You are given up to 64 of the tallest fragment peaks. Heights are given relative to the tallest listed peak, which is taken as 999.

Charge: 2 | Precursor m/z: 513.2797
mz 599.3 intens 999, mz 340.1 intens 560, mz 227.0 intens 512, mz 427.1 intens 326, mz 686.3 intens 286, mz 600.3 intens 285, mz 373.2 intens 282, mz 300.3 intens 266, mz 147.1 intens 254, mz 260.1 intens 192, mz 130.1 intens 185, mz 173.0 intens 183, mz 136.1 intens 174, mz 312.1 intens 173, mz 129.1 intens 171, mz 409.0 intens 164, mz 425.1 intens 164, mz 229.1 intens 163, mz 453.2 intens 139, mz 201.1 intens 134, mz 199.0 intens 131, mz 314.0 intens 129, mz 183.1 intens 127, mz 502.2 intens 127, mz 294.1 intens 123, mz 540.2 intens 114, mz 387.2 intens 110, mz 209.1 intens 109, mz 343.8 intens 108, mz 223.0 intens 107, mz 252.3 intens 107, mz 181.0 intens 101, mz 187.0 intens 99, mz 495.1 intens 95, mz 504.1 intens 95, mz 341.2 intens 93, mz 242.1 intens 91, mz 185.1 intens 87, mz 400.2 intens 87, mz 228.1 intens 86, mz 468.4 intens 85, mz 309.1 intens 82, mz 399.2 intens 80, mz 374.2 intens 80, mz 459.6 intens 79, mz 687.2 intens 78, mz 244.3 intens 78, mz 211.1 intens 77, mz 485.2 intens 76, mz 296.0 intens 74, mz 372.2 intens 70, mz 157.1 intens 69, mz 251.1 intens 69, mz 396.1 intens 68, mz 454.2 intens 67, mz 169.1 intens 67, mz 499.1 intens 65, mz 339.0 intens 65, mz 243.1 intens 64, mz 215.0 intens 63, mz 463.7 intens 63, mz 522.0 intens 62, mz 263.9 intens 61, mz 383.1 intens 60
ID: [Ammonia-loss]-QDLSPELLK - 99%
Mods: ammonia loss on the N-terminus
Calculated monoisotopic mass: 1024.5441 Da
Source protein: Rab3 GTPase-activating protein non-catalytic subunit (Rab3gap2, Q5U1Z0)
Residues: 947-955
Organism: Rattus norvegicus
Measured neutral mass: 1024.545 Da
Residues whose order the peaks leave open: Q1-D2
Fragment ions: y(5) at 599.3; b(3) at 340.1; b(2) at 227.0; b(4) at 427.1; y(6) at 686.3; y(5) M+1 at 600.3; y(3) at 373.2; y(5) 2+ at 300.3; y(1) at 147.1; y(2) at 260.1; a(3) at 312.1; b(4)-H2O at 409.0; a(2) at 199.0; y(4) at 502.2; b(2)-H2O at 209.1; y(6) 2+ at 343.8; prec-H2O 2+ at 504.1; y(2)-H2O at 242.1; y(7) 2+ at 400.2; a(4) at 399.2; y(3) M+1 at 374.2; y(6) M+1 at 687.2; y(4)-NH3 at 485.2

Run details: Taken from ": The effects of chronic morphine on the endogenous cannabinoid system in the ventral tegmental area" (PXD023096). Organism(s): Rattus norvegicus. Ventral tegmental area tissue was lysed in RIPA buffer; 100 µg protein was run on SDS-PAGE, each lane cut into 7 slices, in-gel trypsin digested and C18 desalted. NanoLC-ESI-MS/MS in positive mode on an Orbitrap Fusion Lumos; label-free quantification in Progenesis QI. Sample conditions: strain: Sprague Dawley; material: ventral tegmental area tissue; extract: RIPA lysate, SDS-PAGE in-gel trypsin digest. What were the spectra measured on? Orbitrap Fusion Lumos. Fragments were measured at unit resolution, so match them within 0.5 m/z.